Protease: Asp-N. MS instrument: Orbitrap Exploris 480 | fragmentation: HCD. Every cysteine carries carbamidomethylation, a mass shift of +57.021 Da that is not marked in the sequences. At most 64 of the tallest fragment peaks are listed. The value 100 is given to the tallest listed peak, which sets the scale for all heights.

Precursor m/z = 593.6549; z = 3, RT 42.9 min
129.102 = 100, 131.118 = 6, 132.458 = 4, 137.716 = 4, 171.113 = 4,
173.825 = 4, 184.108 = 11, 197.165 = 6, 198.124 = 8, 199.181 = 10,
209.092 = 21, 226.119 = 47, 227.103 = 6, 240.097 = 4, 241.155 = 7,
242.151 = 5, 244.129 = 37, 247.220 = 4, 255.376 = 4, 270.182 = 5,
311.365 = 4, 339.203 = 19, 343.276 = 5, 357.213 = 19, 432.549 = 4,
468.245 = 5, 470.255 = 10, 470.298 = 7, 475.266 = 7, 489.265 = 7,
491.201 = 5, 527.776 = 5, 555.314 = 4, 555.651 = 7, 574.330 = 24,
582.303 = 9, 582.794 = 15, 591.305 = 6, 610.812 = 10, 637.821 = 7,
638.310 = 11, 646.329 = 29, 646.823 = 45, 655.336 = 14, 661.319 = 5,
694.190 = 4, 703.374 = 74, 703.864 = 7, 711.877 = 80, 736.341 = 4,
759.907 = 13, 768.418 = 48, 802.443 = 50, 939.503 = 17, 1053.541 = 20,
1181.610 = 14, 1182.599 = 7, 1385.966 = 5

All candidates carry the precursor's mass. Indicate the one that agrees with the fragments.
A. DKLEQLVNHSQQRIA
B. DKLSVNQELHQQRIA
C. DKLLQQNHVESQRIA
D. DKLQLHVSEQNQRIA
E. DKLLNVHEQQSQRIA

C, sequence DKLLQQNHVESQRIA. Per candidate, the matched b and y ions number 6 for A, 6 for B, 15 for C, 7 for D and 9 for E.

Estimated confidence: almost certain
Fragment matches: 711.877 = y12++ | 703.374 = y6 | 802.443 = y7 | 768.418 = y13++ | 226.119 = b2-H2O | 244.129 = b2 | 646.329 = y11-H2O++ | 574.330 = y5 | 1053.541 = y9 | 357.213 = b3 | 339.203 = b3-H2O | 939.503 = y8 | 582.794 = y10-NH3++ | 655.336 = y11++ | 1181.610 = y10 | 759.907 = y13-NH3++ | 470.255 = y8++ | 582.303 = y10-H2O++ | 470.298 = b4 | 489.265 = b8++ | 555.651 = y14+++ isotope | 591.305 = y10++ | 227.103 = b2-NH3 | 242.151 = int LQ | 555.314 = y14+++